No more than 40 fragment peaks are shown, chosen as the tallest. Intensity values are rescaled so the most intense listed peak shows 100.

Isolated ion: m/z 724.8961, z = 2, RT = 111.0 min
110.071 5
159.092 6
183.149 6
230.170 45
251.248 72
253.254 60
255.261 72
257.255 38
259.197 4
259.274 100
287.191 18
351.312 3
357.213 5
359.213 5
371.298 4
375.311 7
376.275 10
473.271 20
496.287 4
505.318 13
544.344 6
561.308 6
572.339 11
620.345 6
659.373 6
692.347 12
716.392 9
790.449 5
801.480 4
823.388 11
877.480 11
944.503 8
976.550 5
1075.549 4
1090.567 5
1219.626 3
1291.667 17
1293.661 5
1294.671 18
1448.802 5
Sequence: (tmt)-ETTMMIRPLQ
Match confidence: 90%
Modified residues: a TMT 6/10/11-plex tag on the N-terminus
Molecular formula: C59[13C]4H110N15[15N]O18S2
Calculated monoisotopic mass: 1447.7730 Da
Backbone bonds with an ion: 5 of 9
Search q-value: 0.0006
Order not fixed by the main ion series: I6-R7, P8-Q10
Ions assigned:
110.071 5 ?
159.092 6 ?
183.149 6 ?
230.170 45 intact tag
251.248 72 ?
253.254 60 ?
255.261 72 ?
257.255 38 ?
259.197 4 ?
259.274 100 ?
287.191 18 ?
351.312 3 ?
357.213 5 y3
359.213 5 b1
371.298 4 ?
375.311 7 ?
376.275 10 ?
473.271 20 ?
496.287 4 y4-17
505.318 13 ?
544.344 6 ?
561.308 6 b3
572.339 11 ?
620.345 6 ?
659.373 6 ?
692.347 12 b4
716.392 9 ?
790.449 5 ?
801.480 4 ?
823.388 11 b5
877.480 11 ?
944.503 8 ?
976.550 5 ?
1075.549 4 b7-17
1090.567 5 y9
1219.626 3 ?
1291.667 17 ?
1293.661 5 ?
1294.671 18 ?
1448.802 5 ?
Probably mixed in: (tmt)-GWVSGIDEK(tmt), charge 2, m/z 724.91; its peaks: 376.275 is y1, 473.271 is b2, 505.318 is y2, 572.339 is b3, 620.345 is y3, 659.373 is b4, 716.392 is b5, 790.449 is y5, 877.480 is y6, 944.503 is b7, 976.550 is y7

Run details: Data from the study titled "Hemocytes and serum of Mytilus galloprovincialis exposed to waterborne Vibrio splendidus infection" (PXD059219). Sample source (organism): Mytilus galloprovincialis. Hemolymph pools centrifuged into hemocytes and serum; urea/thiourea/CHAPS lysis, acetone precipitation, TCEP/IAA, trypsin digestion; TMT-10plex labelling (5 control, 5 infected), high-pH reversed-phase fractionation into 8 fractions; nanoLC-MS/MS on LTQ-Orbitrap Elite. The digesting enzyme was trypsin. Recorded on LTQ Orbitrap Elite.